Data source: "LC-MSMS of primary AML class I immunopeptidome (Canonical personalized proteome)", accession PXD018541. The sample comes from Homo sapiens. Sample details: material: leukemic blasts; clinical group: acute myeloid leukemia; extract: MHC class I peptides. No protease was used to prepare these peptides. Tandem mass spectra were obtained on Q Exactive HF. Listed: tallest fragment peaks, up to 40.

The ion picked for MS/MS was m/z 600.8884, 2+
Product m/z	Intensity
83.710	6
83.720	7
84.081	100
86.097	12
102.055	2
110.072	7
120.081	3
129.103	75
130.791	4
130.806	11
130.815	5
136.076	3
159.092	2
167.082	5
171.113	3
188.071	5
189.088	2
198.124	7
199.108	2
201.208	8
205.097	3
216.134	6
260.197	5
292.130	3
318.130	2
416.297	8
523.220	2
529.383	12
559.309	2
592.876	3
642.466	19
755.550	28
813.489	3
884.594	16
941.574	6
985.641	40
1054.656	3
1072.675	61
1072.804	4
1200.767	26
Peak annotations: 84.081: immonium K-NH3 | 86.097: immonium L/I | 102.055: immonium E | 189.088: ST internal | 198.124: b2-H2O | 199.108: b2-NH3 | 216.134: b2 | 260.197: y2 | 318.130: STE internal | 416.297: y3 | 529.383: y4 | 559.309: b5 | 642.466: y5 | 755.550: y6 | 884.594: y7 | 941.574: b8 | 985.641: y8 | 1054.656: y9-H2O | 1072.675: y9 | 1200.767: p
Possible identities:
1) KSTELLIRKL (99%)
Elemental formula: C54H101N15O15
Monoisotopic mass: 1199.7602 Da
Intensity explained: 69%
Bonds covered: 8 of 9
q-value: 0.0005
Order not fixed by the main ion series: K9-L10